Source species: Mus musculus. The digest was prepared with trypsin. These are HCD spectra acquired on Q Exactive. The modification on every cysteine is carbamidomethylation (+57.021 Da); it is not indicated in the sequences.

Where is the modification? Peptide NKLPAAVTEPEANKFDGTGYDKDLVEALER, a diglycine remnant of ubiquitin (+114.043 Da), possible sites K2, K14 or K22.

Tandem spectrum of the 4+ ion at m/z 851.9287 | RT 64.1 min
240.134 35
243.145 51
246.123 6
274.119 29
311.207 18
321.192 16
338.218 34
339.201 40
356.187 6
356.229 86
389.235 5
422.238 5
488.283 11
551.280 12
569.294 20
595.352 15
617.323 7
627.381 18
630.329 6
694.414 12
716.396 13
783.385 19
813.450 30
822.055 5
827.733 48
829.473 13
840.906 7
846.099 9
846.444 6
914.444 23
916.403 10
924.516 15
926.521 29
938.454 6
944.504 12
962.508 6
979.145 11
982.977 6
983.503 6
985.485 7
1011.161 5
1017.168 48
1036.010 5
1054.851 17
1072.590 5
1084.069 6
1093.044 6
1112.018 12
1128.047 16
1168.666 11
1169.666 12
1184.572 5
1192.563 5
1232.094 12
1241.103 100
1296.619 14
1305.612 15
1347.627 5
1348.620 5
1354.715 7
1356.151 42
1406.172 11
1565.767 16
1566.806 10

NKLPAAVTEPEANK[GG]FDGTGYDKDLVEALER, modified at K14. y14++ at 783.385, y16++ at 914.444 and y14 at 1565.767: consistent with K14, not with K22. Agreement with b2 at 243.145, b3 at 356.229 and y21++ at 1241.103 is found for K14 but not for K2.

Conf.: high
Assignments:
int(PAA) 240.13
b2 243.15
b3-H2O 338.22
b3-NH3 339.20
b3 356.23
b8-H2O++ 389.24
y4 488.28
int(PAAVTE) 569.29
b6 595.35
y5 617.32
b7 694.41
y6 716.40
y14++ 783.39
y21+++ 827.73
y7 829.47
y15++ 840.91
y16++ 914.44
b9 924.52
y8 944.50
y27+++ 1017.17
y28+++ 1054.85
y9 1072.59
y19++ 1128.05
y20++ 1192.56
y21-H2O++ 1232.09
y21++ 1241.10
y22-H2O++ 1296.62
y22++ 1305.61
y23-NH3++ 1347.63
y23++ 1356.15
y14 1565.77